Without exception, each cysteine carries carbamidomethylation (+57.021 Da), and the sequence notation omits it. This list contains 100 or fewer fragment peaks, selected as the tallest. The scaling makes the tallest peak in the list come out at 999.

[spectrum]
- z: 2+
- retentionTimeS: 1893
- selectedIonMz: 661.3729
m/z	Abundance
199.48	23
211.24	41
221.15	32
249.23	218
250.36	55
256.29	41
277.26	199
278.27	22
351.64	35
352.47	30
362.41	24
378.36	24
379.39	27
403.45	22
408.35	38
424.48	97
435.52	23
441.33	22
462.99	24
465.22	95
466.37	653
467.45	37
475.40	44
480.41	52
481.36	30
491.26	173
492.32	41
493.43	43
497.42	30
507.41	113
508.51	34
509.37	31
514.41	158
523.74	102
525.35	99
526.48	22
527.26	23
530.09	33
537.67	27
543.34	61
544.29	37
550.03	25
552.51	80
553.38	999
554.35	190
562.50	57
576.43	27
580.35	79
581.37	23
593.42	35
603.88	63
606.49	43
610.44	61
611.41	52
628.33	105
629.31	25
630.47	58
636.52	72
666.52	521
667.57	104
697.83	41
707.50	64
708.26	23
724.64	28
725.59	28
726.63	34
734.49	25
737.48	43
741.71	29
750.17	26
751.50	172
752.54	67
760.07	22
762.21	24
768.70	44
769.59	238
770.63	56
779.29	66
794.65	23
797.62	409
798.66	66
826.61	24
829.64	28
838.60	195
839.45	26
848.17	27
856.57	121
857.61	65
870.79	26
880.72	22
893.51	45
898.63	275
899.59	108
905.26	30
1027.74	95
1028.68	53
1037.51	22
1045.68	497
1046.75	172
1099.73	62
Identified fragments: 256.29 [y2 +AR(+10.01)]; 466.37 [y4 +PL]; 553.38 [y5 +S]; 666.52 [y6 +L]; 797.62 [y7 +M]; 898.63 [y8 +T]; 1045.68 [y9 +F]; 523.74 [y9 2+]; 277.26 [b2 +YI]; 424.48 [b3 +F]; 525.35 [b4 +T]; 769.59 [b6 +ML]; 856.57 [b7 +S]; 1027.74 [y9-H2O]; 514.41 [y9-H2O 2+]; 507.41 [b4-H2O]; 751.50 [b6-H2O]; 838.60 [b7-H2O]; 249.23 [a2]; 497.42 [a4]; 467.45 [y4 isotope]; 508.51 [b4-H2O isotope]; 526.48 [b4 isotope]; 554.35 [y5 isotope]; 667.57 [y6 isotope]; 752.54 [b6-H2O isotope]; 770.63 [b6 isotope]; 798.66 [y7 isotope]; 839.45 [b7-H2O isotope]; 857.61 [b7 isotope]; 899.59 [y8 isotope]; 1046.75 [y9 isotope]
Plausible peptides:
1) YIFTMLSPLAR(+10.01) (99%)
Bonds covered: 7 of 10
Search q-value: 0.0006
Source protein: DNA topoisomerase 2-alpha (Top2a, Q01320)
Protein positions: 804-814
Organism: Mus musculus
Measured neutral mass: 1320.731 Da

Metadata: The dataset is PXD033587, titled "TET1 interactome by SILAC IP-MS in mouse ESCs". Organism: Mus musculus. The study asks whether TET1 has catalytic activity-independent functions at bivalent genes in mouse embryonic stem cells by mapping its protein interactome. FLAG-tagged TET1 immunoprecipitates were compared with empty-vector immunoprecipitates by SILAC, in two label-swapped biological replicates. The sample: material: embryonic stem cells; silac mix: empty vector IP (light) vs Tet1 FLAG IP (heavy). Protease: trypsin. Precursors were fragmented using CID; instrument: LTQ Orbitrap Velos. Fragment masses are of low resolution, good to about 0.5 m/z.